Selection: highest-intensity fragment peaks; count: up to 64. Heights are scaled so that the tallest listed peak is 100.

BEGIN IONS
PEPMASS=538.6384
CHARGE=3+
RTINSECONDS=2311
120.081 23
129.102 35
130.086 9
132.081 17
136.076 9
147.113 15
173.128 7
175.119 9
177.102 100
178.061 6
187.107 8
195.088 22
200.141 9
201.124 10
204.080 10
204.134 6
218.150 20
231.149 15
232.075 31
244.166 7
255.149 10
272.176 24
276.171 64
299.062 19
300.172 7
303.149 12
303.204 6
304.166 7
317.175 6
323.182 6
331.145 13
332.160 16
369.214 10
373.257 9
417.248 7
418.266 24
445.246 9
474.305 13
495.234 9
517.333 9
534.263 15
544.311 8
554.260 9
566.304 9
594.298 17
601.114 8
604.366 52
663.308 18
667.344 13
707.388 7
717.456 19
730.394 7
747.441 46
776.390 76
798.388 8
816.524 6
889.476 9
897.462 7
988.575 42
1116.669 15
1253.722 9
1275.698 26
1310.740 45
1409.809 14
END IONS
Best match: (cam)-FVGHKGDVLSVSIAK - 45%; or FVGH(cam)KGDVLSVSIAK - 35%
Observed mass: 1612.893 Da
Assignments (first sequence): 120.081 (imm F), 129.102 (y1-H2O), 130.086 (y1-NH3), 147.113 (y1), 177.102 (a1), 187.107 (internal SV), 195.088 (internal GH), 200.141 (y2-H2O), 201.124 (y2-NH3), 218.150 (y2), 276.171 (a2), 304.166 (b2), 323.182 (internal GHK), 418.266 (y4), 517.333 (y5), 604.366 (y6), 717.456 (y7), 798.388 (b7), 816.524 (y8), 897.462 (b8), 988.575 (y10), 1116.669 (y11), 1253.722 (y12), 1310.740 (y13), 1409.809 (y14)

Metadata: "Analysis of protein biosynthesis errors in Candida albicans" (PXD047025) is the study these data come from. The sample under study is from Candida albicans. The digestion used trypsin. Which instrument? Q Exactive.